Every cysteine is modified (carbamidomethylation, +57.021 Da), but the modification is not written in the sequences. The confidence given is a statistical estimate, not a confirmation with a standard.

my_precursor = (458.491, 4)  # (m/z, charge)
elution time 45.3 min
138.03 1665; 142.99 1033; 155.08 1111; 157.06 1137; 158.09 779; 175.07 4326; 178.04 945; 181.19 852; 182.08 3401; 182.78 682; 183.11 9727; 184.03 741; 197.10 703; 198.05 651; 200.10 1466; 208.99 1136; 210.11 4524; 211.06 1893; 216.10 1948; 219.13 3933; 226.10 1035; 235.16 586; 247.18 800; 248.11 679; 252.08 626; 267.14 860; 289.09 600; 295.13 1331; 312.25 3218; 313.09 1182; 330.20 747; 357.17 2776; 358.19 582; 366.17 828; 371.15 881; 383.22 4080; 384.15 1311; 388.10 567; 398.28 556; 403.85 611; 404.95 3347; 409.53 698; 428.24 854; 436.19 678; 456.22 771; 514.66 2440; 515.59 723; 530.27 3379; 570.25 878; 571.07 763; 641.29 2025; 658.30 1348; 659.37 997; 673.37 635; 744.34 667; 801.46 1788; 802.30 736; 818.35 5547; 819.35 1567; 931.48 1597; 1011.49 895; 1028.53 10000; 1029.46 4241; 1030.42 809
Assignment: QVFVNSKPICQFAHR
Confidence: 0.99
Close rivals: nothing close
Bonds covered: 8 of 14
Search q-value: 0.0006
Neutral mass: 1829.935 Da
Peptide ends: one end was not made by the enzyme
Order taken from the database: Q1-K7
Ion assignments: y8 1028.53 | y6 818.35 | b2-H2O 210.11 | y1 175.07 | y8 M+1 1029.46 | y3 383.22 | y4 530.27 | y2 312.25 | b3-H2O 357.17 | y8++ 514.66 | y5-NH3 641.29 | y7 931.48 | y6 M+1 819.35 | a2 200.10 | y5 658.30 | y2-NH3 295.13 | y3 M+1 384.15 | y1-H2O or y2++ 157.06 | y8-NH3 1011.49 | b5-H2O or y9-NH3++ 570.25 | y3-NH3 366.17 | b4-H2O 456.22

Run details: Digestion enzyme: trypsin. Fragmentation used: HCD. Fragment masses are of low resolution, good to about 0.5 m/z.